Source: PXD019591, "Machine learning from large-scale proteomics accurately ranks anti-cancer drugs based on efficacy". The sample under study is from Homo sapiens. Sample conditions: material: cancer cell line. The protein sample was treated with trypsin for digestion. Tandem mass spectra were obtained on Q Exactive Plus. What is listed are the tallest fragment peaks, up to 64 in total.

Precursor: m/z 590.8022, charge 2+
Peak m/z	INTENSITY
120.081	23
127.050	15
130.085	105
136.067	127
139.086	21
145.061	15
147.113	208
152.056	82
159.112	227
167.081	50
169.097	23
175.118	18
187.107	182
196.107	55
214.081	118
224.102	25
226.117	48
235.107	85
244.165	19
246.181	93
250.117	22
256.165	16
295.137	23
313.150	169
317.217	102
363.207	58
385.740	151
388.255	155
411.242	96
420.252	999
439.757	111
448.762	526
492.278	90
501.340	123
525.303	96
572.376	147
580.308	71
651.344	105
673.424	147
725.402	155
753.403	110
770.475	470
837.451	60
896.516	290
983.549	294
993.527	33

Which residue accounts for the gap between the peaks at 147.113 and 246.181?
They sit 99.068 apart, and that matches valine (V) (residue mass 99.068).

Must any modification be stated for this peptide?
Yes, this peptide carries phosphorylation on S4.

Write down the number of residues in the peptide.
Length: 12 residues.

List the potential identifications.
VSGS[Phospho]PTALAAVK - confident, 99%

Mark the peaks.
127.050: int. SG-H2O, 130.085: y1-NH3+, 145.061: int. SG, 147.113: y1+, 159.112: a2+, 169.097: b2-H2O+, 187.107: b2+, 226.117: b3-H2O+, 246.181: y2+, 256.165: int. ALA, 313.150: b4-H3PO4+, 317.217: y3+, 385.740: y8++, 388.255: y4+, 420.252: y9-H3PO4++, 448.762: y10-H3PO4++, 492.278: y11-H3PO4++, 501.340: y5+, 525.303: int. PTALAA, 572.376: y6+, 673.424: y7+, 770.475: y8+, 837.451: b10-H3PO4+, 896.516: y10-H3PO4+, 983.549: y11-H3PO4+

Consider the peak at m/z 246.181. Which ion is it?
You are looking at y2+ at m/z 246.181, which corresponds to the last 2 residues (VK), charge 1+.

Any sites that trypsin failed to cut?
No, none.

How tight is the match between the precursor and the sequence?
Error -0.2 ppm vs. calculated m/z 590.8023.